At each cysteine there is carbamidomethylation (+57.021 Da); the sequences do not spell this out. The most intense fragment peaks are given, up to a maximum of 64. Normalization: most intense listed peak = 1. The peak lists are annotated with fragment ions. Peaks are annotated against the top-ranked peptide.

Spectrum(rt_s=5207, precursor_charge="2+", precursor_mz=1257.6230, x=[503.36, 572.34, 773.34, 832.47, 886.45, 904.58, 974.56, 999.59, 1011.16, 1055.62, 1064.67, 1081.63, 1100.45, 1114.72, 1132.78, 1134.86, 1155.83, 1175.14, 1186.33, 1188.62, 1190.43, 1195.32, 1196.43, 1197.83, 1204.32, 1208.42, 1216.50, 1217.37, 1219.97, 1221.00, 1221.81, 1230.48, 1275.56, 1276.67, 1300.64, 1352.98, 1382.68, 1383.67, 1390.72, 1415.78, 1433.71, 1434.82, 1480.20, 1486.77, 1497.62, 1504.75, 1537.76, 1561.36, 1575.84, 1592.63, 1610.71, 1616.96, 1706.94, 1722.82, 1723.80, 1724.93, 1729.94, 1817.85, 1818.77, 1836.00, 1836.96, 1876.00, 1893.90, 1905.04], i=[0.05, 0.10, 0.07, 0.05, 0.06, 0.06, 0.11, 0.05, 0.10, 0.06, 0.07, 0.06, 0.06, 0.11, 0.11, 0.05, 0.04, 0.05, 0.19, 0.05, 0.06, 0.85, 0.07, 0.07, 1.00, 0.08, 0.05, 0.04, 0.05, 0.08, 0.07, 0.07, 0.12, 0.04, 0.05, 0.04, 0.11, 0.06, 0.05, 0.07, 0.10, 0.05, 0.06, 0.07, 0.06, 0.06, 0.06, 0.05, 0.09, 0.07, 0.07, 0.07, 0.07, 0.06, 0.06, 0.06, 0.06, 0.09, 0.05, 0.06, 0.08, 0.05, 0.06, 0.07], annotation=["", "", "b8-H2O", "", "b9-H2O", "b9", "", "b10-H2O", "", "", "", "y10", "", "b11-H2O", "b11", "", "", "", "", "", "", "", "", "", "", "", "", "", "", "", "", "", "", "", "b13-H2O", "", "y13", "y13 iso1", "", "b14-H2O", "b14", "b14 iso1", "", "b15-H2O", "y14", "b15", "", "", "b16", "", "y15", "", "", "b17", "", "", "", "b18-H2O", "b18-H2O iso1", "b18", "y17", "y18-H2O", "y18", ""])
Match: EVGTPHGIILDSVDAAFICP(ox)GSSR - leaning
Precursor neutral mass: 2513.231 Da

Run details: The biological material was derived from Homo sapiens. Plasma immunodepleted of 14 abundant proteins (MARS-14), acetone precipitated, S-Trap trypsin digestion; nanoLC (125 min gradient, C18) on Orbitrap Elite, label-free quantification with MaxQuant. Conditions of this sample: material: blood plasma, immunodepleted of 14 abundant proteins. Enzyme used for proteolysis: trypsin. The mass spectrometer used was LTQ Orbitrap Elite, with CID as the fragmentation method. The fragment scans are low resolution (about ±0.5 m/z).